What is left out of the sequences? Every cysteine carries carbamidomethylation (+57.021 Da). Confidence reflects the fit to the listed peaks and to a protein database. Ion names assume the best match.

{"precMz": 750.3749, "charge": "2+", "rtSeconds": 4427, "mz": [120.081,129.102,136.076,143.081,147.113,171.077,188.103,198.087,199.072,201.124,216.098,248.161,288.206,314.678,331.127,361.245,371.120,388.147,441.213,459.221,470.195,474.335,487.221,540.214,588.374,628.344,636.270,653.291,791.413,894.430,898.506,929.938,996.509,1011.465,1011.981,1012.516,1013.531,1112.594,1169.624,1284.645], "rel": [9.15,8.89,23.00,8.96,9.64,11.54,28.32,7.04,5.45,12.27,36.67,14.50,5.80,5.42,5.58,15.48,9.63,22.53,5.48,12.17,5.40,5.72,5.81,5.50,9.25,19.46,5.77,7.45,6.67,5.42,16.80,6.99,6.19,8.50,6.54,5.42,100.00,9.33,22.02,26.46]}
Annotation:
ion	m/z
y_1	147.11
y_2	248.16
y_3	361.25
y_4	474.34
y_5	588.37
y_7	898.51
y_8	1013.53
y_9	1112.59
y_10	1169.62
y_11	1284.65
b_2	216.10
b_3	331.13
b_4	388.15
b_5	487.22
y_1-H2O	129.10
y_8-NH3	996.51
b_2-H2O	198.09
b_2-NH3	199.07
b_4-NH3	371.12
a_2	188.10
a_5	459.22
int N(deam)FYN	540.21
immonium F	120.08
immonium Y	136.08
Peptide candidates:
- NTDGVN(deam)FYNILTK (0.98)
Modifications: deamidation on N6 | Molecular formula: C67H102N16O23 | Calculated mass: 1498.7304 Da | Error: +3.2 ppm | Intensity explained: 77% | Bond coverage: 10 of 12 | Protein: Retinoid-inducible serine carboxypeptidase (Scpep1, Q920A5) | Location: 263-275 | Protein's organism: Mus musculus | Measured neutral mass: 1498.735 Da | Order not fixed by the main ion series: N1-T2, F7-Y8

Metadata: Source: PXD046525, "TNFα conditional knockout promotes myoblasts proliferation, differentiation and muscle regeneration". Organism of origin: Mus musculus. Conditions of this sample: material: primary myoblasts; genotype: floxed control (Tnf flox); time: 2 days differentiation; extract: cytoplasmic protein fraction. Proteins were digested with trypsin. Instrument: Orbitrap Exploris 480 (fragmentation by HCD).